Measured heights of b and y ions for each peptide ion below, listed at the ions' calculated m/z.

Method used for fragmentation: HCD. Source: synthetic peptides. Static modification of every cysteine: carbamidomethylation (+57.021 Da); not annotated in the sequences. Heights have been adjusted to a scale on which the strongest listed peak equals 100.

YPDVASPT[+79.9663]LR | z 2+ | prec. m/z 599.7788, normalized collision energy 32
175.119	59	y1
261.123	44	b2
288.203	87	y2
376.150	100	b3
475.219	35	b4
518.247	42	y9(2+)
546.256	15	b5
566.270	16	y4
633.288	13	b6
653.302	41	y5
724.339	68	y6
823.407	44	y7
938.434	80	y8
1035.487	11	y9

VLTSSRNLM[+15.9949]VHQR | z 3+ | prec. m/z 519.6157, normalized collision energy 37
175.119	20	y1
213.160	22	b2
303.178	8	y2
440.236	14	y3
539.305	10	y4
578.804	4	y9(2+)
622.320	29	y10(2+)
672.844	100	y11(2+)
686.340	4	y5
729.386	31	y12(2+)

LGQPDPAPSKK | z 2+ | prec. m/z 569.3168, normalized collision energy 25
147.113	3	y1
171.113	6	b2
299.171	57	b3
314.195	1	y6(2+)
420.235	17	y8(2+)
459.293	9	y4
484.264	9	y9(2+)
511.251	23	b5
512.775	12	y10(2+)
627.382	52	y6
679.341	4	b7
742.409	3	y7
839.462	100	y8
991.521	2	b10
1024.542	2	y10

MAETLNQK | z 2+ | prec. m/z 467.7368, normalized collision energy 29
147.113	16	y1
203.085	73	b2
275.171	14	y2
332.127	15	b3
389.214	35	y3
433.175	5	b4
502.298	24	y4
546.259	2	b5
603.346	57	y5
732.389	99	y6
803.426	100	y7

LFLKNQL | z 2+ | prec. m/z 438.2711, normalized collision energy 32
132.102	18	y1
260.160	9	y2
261.160	66	b2
374.203	41	y3
374.244	6	b3
502.298	78	y4
615.382	100	y5
616.382	36	b5
744.440	6	b6
762.451	30	y6